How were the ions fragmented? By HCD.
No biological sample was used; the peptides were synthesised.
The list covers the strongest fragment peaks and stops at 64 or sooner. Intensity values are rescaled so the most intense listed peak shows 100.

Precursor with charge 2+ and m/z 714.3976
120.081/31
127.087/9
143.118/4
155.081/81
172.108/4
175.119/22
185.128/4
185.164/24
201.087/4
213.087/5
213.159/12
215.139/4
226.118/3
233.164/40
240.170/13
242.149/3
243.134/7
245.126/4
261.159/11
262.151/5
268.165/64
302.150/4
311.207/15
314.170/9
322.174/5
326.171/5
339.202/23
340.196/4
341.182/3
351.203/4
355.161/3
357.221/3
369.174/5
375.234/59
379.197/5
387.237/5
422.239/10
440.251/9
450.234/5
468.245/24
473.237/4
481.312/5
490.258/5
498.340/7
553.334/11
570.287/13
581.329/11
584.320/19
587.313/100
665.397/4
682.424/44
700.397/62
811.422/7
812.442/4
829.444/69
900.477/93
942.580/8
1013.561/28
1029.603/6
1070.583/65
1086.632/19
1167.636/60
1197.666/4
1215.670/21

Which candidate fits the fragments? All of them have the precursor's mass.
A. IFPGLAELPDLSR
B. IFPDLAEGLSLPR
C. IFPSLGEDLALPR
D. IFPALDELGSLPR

Option A, IFPGLAELPDLSR. Counting the matched b and y ions gives 13 for A, 6 for B, 5 for C and 5 for D.

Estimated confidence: 99%
Ions assigned: y5 587.313 | y8 900.477 | internal-PG 155.081 | y7 829.444 | y10 1070.583 | internal-PGL 268.165 | y6 700.397 | y11 1167.636 | y3 375.234 | a2 233.164 | imm(F) 120.081 | y9 1013.561 | internal-PGLAE 468.245 | internal-PGLA 339.202 | y1 175.119 | y11²⁺ 584.320 | y5-NH3 570.287 | b2 261.159 | internal-PGLAEL 581.329 | internal-LAE 314.170 | internal-PG-CO 127.087 | y7-H2O 811.422 | internal-EL 243.134 | internal-LPD 326.171 | internal-PD 213.087 | y2 262.151 | y4 490.258 | internal-LA 185.128 | internal-AE 201.087 | internal-FPG 302.150 | internal-EL-CO 215.139 | y2-NH3 245.126 | y4-NH3 473.237 | y3-H2O 357.221 | internal-GLA 242.149